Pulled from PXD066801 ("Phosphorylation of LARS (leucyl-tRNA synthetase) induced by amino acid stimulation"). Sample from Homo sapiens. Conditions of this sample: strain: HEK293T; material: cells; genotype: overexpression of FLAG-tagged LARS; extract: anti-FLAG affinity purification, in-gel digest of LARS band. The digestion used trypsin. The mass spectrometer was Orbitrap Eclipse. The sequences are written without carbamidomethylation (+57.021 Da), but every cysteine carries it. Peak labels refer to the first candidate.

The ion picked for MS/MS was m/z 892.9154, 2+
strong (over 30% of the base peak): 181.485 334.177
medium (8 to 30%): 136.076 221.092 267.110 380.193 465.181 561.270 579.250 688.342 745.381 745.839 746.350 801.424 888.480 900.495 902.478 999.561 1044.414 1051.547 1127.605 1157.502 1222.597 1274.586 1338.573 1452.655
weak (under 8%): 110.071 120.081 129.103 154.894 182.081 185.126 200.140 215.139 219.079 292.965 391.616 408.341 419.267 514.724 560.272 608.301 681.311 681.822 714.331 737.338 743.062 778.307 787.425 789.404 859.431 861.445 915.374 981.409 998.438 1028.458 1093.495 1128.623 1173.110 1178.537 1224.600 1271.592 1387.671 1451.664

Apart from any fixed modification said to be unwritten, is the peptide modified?
Yes, it bears oxidation on M6.

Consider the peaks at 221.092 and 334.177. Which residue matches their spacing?
Gap 113.085: leucine or isoleucine (L/I), residue mass 113.084.

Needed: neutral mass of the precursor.
Applying (m/z − 1.00728) × 2 yields 1783.816 Da.

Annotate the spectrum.
182.081 is y1 +Y; 561.270 is y4 +HEI; 787.425 is y6 +LI; 902.478 is y7 +D; 1178.537 is y9 +M(ox)E; 1338.573 is y10 +C; 1451.664 is y11 +I; 221.092 is b2 +YG; 334.177 is b3 +I; 681.311 is b11^2+; 745.839 is b12^2+ +E; 380.193 is internal IHE; 110.071 is immonium H; 136.076 is immonium Y; 1452.655 is y11 13C

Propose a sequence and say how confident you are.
{"YGIICM(ox)EDLIHEIY": "99%"}

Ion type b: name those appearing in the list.
b2, b3, b11 and b12.